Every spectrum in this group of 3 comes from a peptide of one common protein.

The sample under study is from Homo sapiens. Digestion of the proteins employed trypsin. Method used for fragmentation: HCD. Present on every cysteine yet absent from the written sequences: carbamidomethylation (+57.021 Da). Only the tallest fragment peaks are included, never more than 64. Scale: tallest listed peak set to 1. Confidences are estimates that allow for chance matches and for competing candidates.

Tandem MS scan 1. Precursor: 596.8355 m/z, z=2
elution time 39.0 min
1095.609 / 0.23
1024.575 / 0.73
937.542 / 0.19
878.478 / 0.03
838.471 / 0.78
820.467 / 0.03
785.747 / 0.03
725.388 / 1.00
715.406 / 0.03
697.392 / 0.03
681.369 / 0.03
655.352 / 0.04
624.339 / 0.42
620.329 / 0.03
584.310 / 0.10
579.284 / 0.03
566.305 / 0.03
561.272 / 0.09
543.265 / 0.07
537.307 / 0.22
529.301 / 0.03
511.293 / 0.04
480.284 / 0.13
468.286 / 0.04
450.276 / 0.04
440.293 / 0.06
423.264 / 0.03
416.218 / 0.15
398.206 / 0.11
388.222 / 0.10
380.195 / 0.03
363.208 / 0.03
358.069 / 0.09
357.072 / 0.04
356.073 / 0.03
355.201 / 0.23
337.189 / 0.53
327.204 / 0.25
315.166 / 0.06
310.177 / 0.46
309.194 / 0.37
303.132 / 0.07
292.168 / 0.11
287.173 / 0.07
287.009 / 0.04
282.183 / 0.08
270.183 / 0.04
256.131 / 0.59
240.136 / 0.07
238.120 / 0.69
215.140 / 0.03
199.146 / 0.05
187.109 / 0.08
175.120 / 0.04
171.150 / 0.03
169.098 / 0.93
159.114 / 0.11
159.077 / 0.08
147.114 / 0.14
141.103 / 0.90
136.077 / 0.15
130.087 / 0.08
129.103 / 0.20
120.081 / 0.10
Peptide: PASVITSGGIYK (99%)
Interpreted peaks: 147.114 -> y1, 310.177 -> y2, 423.264 -> y3, 480.284 -> y4, 537.307 -> y5, 624.339 -> y6, 725.388 -> y7, 838.471 -> y8, 937.542 -> y9, 1024.575 -> y10, 1095.609 -> y11, 169.098 -> b2, 256.131 -> b3, 355.201 -> b4, 468.286 -> b5, 129.103 -> y1-H2O, 130.087 -> y1-NH3, 292.168 -> y2-H2O, 820.467 -> y8-H2O, 238.120 -> b3-H2O, 337.189 -> b4-H2O, 450.276 -> b5-H2O, 141.103 -> a2, 327.204 -> a4, 440.293 -> a5, 159.077 -> internal AS, 159.114 -> internal SV-CO, 187.109 -> internal SV, 215.140 -> internal IT, 303.132 -> internal TSGG, 315.166 -> internal SGGI, 136.077 -> Y immonium

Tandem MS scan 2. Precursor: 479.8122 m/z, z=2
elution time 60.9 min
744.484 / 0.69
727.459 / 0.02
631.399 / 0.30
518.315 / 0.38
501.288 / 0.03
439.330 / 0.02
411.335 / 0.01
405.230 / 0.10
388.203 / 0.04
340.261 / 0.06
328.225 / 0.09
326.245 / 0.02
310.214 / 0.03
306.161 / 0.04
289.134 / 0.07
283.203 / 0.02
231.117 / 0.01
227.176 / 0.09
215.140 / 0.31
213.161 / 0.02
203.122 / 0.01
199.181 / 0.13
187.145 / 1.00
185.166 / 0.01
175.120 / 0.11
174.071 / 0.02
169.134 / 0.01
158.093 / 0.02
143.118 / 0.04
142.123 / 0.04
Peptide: TILILVMR (99%)
Interpreted peaks: 175.120 -> y1, 306.161 -> y2, 405.230 -> y3, 518.315 -> y4, 631.399 -> y5, 744.484 -> y6, 215.140 -> b2, 328.225 -> b3, 158.093 -> y1-NH3, 289.134 -> y2-NH3, 388.203 -> y3-NH3, 501.288 -> y4-NH3, 727.459 -> y6-NH3, 310.214 -> b3-H2O, 187.145 -> a2, 185.166 -> internal LV-CO, 199.181 -> internal IL-CO, 203.122 -> internal VM-CO, 213.161 -> internal LV, 227.176 -> internal IL, 231.117 -> internal VM, 326.245 -> internal ILV, 340.261 -> internal ILI, 439.330 -> internal LILV

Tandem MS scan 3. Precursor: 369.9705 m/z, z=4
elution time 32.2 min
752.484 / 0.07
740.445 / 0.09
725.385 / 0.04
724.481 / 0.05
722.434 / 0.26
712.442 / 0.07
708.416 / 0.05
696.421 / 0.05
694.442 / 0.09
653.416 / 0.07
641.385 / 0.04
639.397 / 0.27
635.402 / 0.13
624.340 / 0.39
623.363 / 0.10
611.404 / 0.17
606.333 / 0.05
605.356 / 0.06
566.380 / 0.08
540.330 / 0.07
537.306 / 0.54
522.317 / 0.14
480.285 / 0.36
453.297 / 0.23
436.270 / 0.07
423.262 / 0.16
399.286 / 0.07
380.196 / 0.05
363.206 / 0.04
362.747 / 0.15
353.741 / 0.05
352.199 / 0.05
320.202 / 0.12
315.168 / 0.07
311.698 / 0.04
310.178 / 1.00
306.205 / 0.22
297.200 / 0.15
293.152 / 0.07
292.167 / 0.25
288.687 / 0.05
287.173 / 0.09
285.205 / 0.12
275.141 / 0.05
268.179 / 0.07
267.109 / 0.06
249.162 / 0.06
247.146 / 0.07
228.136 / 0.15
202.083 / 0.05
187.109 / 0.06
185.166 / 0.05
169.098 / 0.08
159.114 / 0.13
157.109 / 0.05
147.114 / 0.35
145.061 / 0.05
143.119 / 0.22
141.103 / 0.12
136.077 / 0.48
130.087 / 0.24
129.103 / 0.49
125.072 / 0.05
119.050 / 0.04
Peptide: RKPASVITSGGIYK (99%)
Interpreted peaks: 147.114 -> y1, 310.178 -> y2, 423.262 -> y3, 480.285 -> y4, 537.306 -> y5, 624.340 -> y6, 725.385 -> y7, 285.205 -> b2, 453.297 -> b4, 540.330 -> b5, 639.397 -> b6, 320.202 -> b6^2+, 752.484 -> b7, 129.103 -> y1-H2O, 130.087 -> y1-NH3, 292.167 -> y2-H2O, 293.152 -> y2-NH3, 606.333 -> y6-H2O, 268.179 -> b2-NH3, 436.270 -> b4-NH3, 522.317 -> b5-H2O, 611.404 -> a6, 141.103 -> internal PA-CO, 145.061 -> internal SG, 159.114 -> internal SV-CO, 169.098 -> internal PA, 187.109 -> internal SV, 202.083 -> internal SGG, 228.136 -> internal GGI, 315.168 -> internal SGGI, 136.077 -> Y immonium

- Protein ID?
  Frizzled-10 (FZD10, Q9ULW2).

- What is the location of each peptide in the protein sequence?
  TILILVMR (366-373), RKPASVITSGGIYK (545-558), PASVITSGGIYK (547-558).

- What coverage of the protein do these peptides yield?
  Coverage by residue: 22 of 581 (4%).